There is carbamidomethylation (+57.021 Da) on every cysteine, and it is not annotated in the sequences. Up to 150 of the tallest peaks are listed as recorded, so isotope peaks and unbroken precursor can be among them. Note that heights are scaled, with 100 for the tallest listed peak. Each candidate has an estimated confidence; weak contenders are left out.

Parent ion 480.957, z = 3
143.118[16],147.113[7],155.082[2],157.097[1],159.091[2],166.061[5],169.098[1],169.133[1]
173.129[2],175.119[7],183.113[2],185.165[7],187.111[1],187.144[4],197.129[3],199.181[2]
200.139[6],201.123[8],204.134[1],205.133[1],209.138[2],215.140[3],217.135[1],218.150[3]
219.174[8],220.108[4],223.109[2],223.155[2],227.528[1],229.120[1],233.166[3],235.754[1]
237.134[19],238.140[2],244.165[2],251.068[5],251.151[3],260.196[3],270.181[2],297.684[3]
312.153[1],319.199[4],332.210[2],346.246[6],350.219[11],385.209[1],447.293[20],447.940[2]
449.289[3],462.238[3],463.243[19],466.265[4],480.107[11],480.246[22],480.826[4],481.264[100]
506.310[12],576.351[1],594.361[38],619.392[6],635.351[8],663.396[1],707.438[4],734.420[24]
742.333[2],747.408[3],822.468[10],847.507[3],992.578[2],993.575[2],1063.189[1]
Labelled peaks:
y1 +K: 147.113
y3 +GK(me): 346.246
y4 +T: 447.293
y5 +F: 594.361
y5++: 297.684
y6 +I: 707.438
y7 +D: 822.468
y9 +GI: 992.578
b2 +VH: 237.134
b3 +L: 350.219
b4 +V: 449.289
b5 +G: 506.310
b6 +I: 619.392
b7 +D: 734.420
b8 +I: 847.507
y5-H2O: 576.351
b3-H2O: 332.210
a2: 209.138
VG internal: 157.097
GK(me) internal: 200.139
ID-CO internal: 201.123
HL-CO internal: 223.155
ID internal: 229.120
HL internal: 251.151
LVG internal: 270.181
VGID internal: 385.209
b2 isotope: 238.140
y9 isotope: 993.575
First choice: VHLVGIDIFTGK(me)K - 80%; else VHLVGIDIFTGKK(me) - 10%
The doubt is over which residue is modified.
Observed mass: 1439.849 Da

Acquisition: In terms of species, the sample is from Homo sapiens. Sample details: material: laser-microdissected glomeruli (FFPE kidney biopsy); clinical group: C3 glomerulonephritis. The proteins had been digested by trypsin.